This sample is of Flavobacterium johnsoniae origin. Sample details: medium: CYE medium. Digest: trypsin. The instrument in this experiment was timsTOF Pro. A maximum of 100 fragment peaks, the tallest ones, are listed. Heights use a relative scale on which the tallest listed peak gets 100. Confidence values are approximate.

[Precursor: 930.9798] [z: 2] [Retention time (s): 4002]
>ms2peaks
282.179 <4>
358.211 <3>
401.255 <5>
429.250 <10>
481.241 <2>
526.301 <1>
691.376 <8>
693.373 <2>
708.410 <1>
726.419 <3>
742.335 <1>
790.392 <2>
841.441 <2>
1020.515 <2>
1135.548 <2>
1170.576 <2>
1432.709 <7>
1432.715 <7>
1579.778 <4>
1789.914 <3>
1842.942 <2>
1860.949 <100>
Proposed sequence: APLFPTVN(deam)GSGQPINYGK [probable, 90%]
Chemical formula: C85H129N21O26
Monoisotopic mass: 1859.9418 Da
Explained intensity: 93%
Protein: TonB-linked outer membrane protein, SusC/RagA family (SAMN05444388_101374, A0A1M5GE35)
Residues: 274-291
Measured neutral mass: 1859.945 Da
Order not shown by the fragments: P2-L3, T6-V7, G9-Q12, P13-I14, N15-K18
Peak assignments: 481.241 -> y4, 691.376 -> y6, 1020.515 -> y10, 1135.548 -> y11, 1432.709 -> y14, 1579.778 -> y15, 790.392 -> y15++, 1789.914 -> y17, 282.179 -> b3, 429.250 -> b4, 526.301 -> b5, 726.419 -> b7, 841.441 -> b8, 1170.576 -> b12, 708.410 -> b7-H2O, 401.255 -> a4, 1860.949 -> precursor, 358.211 -> internal PLF